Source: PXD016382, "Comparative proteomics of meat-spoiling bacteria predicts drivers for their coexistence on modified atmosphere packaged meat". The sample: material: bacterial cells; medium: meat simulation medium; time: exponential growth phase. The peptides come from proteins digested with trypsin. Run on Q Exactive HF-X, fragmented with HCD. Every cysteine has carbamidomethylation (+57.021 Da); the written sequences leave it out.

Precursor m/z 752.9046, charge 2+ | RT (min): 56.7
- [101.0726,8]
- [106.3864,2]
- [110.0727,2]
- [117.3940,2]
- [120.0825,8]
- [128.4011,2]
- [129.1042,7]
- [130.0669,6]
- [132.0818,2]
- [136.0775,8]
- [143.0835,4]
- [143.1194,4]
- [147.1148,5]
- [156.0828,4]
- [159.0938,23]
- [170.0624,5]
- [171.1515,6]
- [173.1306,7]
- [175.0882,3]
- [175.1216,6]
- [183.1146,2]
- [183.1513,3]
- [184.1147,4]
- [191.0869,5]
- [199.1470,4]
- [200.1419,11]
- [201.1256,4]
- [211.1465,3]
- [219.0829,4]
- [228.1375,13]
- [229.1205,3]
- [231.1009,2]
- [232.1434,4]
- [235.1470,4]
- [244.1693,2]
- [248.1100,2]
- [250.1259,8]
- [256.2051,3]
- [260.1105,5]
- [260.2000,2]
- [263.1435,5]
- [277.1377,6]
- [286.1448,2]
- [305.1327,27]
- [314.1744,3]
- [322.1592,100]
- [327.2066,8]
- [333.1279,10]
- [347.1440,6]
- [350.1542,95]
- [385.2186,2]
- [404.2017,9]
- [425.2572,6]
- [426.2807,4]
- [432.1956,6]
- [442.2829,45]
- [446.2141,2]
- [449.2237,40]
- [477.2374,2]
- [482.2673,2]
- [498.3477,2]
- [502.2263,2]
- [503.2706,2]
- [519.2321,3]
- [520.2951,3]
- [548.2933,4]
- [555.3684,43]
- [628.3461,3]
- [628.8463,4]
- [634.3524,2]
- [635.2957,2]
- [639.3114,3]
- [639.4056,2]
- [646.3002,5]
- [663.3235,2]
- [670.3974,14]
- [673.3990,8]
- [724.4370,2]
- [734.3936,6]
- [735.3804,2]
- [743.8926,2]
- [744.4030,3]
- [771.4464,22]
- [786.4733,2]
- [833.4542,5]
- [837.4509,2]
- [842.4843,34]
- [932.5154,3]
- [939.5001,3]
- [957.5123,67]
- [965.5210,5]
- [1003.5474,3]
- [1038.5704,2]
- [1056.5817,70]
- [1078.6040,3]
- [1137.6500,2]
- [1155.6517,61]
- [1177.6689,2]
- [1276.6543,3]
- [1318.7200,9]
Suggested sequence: WYVVDATDIPLGR (confidence 99%)
Formula: C70H105N17O20
Bond coverage: 11 of 12
Assigned peaks:
  322.1592 a2
  350.1542 b2
  1056.5817 y10
  957.5123 y9
  1155.6517 y11
  442.2829 y4
  555.3684 y5
  449.2237 b3
  842.4843 y8
  159.0938 imm W
  771.4464 y7
  670.3974 y6
  1318.7200 y12
  136.0775 imm Y
  425.2572 y4-NH3
  171.1515 internal-VV-CO
  175.1216 y1
  263.1435 internal-YV
  235.1470 internal-YV-CO
  199.1470 internal-VV
  201.1256 internal-DI-CO
  232.1434 y2
  548.2933 b4
  314.1744 internal-VVD
  520.2951 a4
  183.1513 internal-IP-CO
  939.5001 y9-H2O
  211.1465 internal-IP
  229.1205 internal-DI
  286.1448 internal-VDA
  1038.5704 y10-H2O
  663.3235 b5
  477.2374 internal-YVVD
  1137.6500 y11-H2O
  743.8926 precursor-H2O++